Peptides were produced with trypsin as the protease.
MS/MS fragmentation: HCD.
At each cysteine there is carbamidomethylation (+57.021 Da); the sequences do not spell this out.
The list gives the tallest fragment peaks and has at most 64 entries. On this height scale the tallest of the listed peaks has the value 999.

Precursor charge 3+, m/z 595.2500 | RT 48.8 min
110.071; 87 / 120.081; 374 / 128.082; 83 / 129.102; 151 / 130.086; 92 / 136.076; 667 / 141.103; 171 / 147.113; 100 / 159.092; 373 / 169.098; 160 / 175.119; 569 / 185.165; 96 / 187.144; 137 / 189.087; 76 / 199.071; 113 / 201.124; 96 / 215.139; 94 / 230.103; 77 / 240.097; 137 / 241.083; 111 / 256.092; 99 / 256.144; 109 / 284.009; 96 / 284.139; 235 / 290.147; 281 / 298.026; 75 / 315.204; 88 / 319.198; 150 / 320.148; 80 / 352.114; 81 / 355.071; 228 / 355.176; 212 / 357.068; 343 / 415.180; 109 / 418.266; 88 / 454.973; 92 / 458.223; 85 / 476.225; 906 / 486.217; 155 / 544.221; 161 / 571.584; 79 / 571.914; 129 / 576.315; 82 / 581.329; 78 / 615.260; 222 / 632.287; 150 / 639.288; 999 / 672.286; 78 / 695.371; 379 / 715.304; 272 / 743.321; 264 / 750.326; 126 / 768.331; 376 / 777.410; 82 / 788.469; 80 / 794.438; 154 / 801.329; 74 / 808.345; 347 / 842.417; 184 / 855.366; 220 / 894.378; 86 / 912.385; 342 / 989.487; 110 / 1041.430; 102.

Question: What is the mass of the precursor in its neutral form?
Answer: Neutral mass: 1782.728 Da; formula: (m/z − 1.00728) × 3.

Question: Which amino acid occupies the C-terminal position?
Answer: Arginine (R)

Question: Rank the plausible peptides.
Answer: APWMEQEGSEYWDR (very high)

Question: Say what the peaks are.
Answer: 136.076 = imm(Y) | 141.103 = a2+ | 159.092 = imm(W) | 169.098 = b2+ | 175.119 = y1+ | 230.103 = y3-NH3++ | 256.144 = int. PW-CO | 284.139 = int. PW | 290.147 = y2+ | 320.148 = y4++ | 355.176 = b3+ | 415.180 = int. PWM | 458.223 = a4+ | 476.225 = y3+ | 486.217 = b4+ | 544.221 = int. PWME | 615.260 = b5+ | 639.288 = y4+ | 672.286 = int. PWMEQ | 743.321 = b6+ | 750.326 = y5-H2O+ | 768.331 = y5+ | 801.329 = int. PWMEQE | 855.366 = y6+ | 894.378 = y7-H2O+ | 912.385 = y7+ | 1041.430 = y8+

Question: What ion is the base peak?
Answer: At m/z 639.288 the ion is y4+, which denotes the last 4 residues (YWDR), charge 1+.

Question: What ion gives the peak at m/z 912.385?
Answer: mz=912.385; ion=y7+; description=the last 7 residues (GSEYWDR), charge 1+

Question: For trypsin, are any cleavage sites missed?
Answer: None present.

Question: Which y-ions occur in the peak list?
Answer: y1, y2, y3, y4, y5, y6, y7 and y8.